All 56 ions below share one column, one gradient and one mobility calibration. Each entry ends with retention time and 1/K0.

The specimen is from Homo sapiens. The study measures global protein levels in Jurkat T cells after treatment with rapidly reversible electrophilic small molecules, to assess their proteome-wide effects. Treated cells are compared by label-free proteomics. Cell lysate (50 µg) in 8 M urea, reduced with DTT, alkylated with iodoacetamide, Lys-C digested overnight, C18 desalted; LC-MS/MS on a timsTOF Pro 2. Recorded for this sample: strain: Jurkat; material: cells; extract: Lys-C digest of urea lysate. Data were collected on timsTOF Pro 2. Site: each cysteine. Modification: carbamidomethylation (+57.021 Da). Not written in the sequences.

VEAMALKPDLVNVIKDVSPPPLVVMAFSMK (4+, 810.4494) RT 54.7 min; 1/K0 = 1.047
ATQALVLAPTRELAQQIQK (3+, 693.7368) RT 34.8 min; 1/K0 = 0.948
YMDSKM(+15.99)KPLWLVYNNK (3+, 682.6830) RT 41.1 min; 1/K0 = 0.840
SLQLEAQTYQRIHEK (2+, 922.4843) RT 25.3 min; 1/K0 = 1.127
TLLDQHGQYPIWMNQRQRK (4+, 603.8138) RT 29.2 min; 1/K0 = 0.812
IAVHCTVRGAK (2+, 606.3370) RT 14.7 min; 1/K0 = 0.895
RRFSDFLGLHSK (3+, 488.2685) RT 27.1 min; 1/K0 = 0.759
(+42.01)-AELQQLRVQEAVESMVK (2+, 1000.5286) RT 44.0 min; 1/K0 = 1.186
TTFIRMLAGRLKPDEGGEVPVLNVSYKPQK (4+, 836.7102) RT 37.3 min; 1/K0 = 1.043
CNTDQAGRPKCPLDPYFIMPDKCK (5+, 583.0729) RT 30.9 min; 1/K0 = 0.863
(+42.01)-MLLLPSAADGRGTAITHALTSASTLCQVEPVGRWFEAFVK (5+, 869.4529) RT 55.3 min; 1/K0 = 1.019
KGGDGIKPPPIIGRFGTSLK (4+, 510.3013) RT 31.6 min; 1/K0 = 0.850
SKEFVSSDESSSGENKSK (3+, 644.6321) RT 14.0 min; 1/K0 = 0.852
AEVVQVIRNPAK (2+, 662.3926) RT 23.7 min; 1/K0 = 0.952
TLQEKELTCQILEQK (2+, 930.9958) RT 30.0 min; 1/K0 = 1.133
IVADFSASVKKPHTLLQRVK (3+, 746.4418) RT 26.2 min; 1/K0 = 0.972
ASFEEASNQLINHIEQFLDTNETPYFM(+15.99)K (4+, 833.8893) RT 55.4 min; 1/K0 = 0.980
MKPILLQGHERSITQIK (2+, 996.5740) RT 25.9 min; 1/K0 = 1.214
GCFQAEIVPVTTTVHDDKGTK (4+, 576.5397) RT 28.8 min; 1/K0 = 0.827
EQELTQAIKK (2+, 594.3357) RT 19.7 min; 1/K0 = 0.907
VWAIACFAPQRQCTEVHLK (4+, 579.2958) RT 34.5 min; 1/K0 = 0.834
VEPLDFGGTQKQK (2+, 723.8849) RT 25.6 min; 1/K0 = 1.023
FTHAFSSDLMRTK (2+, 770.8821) RT 25.9 min; 1/K0 = 1.063
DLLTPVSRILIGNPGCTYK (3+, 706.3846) RT 43.5 min; 1/K0 = 0.929
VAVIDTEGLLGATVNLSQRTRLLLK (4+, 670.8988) RT 46.1 min; 1/K0 = 0.897
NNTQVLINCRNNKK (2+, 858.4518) RT 16.4 min; 1/K0 = 1.040
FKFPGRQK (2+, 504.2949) RT 19.4 min; 1/K0 = 0.825
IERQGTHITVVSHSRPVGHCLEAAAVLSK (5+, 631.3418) RT 24.3 min; 1/K0 = 0.914
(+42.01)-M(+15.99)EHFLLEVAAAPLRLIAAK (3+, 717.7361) RT 53.0 min; 1/K0 = 0.946
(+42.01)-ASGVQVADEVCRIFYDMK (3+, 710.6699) RT 51.9 min; 1/K0 = 0.899
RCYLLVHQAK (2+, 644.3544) RT 19.9 min; 1/K0 = 0.929
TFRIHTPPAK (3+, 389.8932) RT 19.5 min; 1/K0 = 0.716
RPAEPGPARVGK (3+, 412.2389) RT 13.7 min; 1/K0 = 0.718
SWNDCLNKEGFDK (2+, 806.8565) RT 27.6 min; 1/K0 = 1.027
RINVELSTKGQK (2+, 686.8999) RT 18.9 min; 1/K0 = 0.940
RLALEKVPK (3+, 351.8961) RT 19.7 min; 1/K0 = 0.719
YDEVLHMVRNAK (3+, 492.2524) RT 24.9 min; 1/K0 = 0.780
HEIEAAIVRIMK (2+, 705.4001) RT 30.7 min; 1/K0 = 1.003
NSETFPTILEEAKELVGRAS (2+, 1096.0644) RT 47.8 min; 1/K0 = 1.220
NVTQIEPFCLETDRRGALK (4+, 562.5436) RT 31.4 min; 1/K0 = 0.793
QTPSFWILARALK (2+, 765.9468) RT 42.9 min; 1/K0 = 1.050
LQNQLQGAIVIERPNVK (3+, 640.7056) RT 30.5 min; 1/K0 = 0.923
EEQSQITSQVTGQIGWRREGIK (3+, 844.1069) RT 29.5 min; 1/K0 = 0.997
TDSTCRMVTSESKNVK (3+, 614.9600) RT 17.7 min; 1/K0 = 0.875
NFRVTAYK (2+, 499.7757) RT 21.3 min; 1/K0 = 0.826
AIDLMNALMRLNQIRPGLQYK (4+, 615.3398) RT 46.2 min; 1/K0 = 0.819
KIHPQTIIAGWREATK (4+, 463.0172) RT 27.0 min; 1/K0 = 0.772
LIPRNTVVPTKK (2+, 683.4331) RT 19.7 min; 1/K0 = 0.969
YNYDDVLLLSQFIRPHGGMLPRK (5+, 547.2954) RT 42.6 min; 1/K0 = 0.844
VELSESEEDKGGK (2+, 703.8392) RT 16.6 min; 1/K0 = 0.951
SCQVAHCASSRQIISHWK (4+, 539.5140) RT 21.4 min; 1/K0 = 0.780
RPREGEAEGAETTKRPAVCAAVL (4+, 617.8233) RT 22.7 min; 1/K0 = 0.903
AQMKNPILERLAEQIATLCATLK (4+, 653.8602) RT 52.2 min; 1/K0 = 0.846
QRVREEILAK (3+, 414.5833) RT 17.4 min; 1/K0 = 0.712
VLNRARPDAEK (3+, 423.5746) RT 12.7 min; 1/K0 = 0.748
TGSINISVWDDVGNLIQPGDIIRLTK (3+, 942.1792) RT 51.2 min; 1/K0 = 1.017